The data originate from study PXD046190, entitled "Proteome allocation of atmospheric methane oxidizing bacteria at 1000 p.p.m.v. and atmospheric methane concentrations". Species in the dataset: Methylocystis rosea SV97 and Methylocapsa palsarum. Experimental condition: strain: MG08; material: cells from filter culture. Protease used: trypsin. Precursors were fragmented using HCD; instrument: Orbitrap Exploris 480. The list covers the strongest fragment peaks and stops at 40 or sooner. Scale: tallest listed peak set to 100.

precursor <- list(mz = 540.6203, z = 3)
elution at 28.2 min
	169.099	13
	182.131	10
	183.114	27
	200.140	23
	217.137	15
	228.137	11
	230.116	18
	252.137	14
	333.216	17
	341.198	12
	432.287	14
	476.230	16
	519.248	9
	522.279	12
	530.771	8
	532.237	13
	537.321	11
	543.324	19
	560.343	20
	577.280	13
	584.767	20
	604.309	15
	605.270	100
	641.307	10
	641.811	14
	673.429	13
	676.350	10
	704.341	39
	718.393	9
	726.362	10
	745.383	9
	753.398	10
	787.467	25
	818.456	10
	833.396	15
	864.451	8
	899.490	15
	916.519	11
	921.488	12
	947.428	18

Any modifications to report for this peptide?
Nope.

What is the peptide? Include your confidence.
1. RDFGEVENLQVSVK (99%)

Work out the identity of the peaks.
| m/z | ion |
|---|---|
| 200.14 | internal NL-28 |
| 228.14 | internal NL |
| 333.22 | y3 |
| 432.29 | y4 |
| 476.23 | b4 |
| 543.32 | y5-17 |
| 560.34 | y5 |
| 577.28 | a5 |
| 605.27 | b5 |
| 673.43 | y6 |
| 676.35 | a6 |
| 704.34 | b6 |
| 787.47 | y7 |
| 899.49 | y8-17 |
| 916.52 | y8 |
| 947.43 | b8 |

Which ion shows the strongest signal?
Peak m/z 605.270 -> b5: the first 5 residues (RDFGE), charge 1+.

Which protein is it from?
Inositol-1-monophosphatase (F7D13_15490, A0ABX6EKJ7, Methylocystis rosea), residues 23 to 36; it is shared, with other genes numbering 2.

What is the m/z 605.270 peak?
Peak at m/z 605.270, assigned b5: the first 5 residues (RDFGE), charge 1+.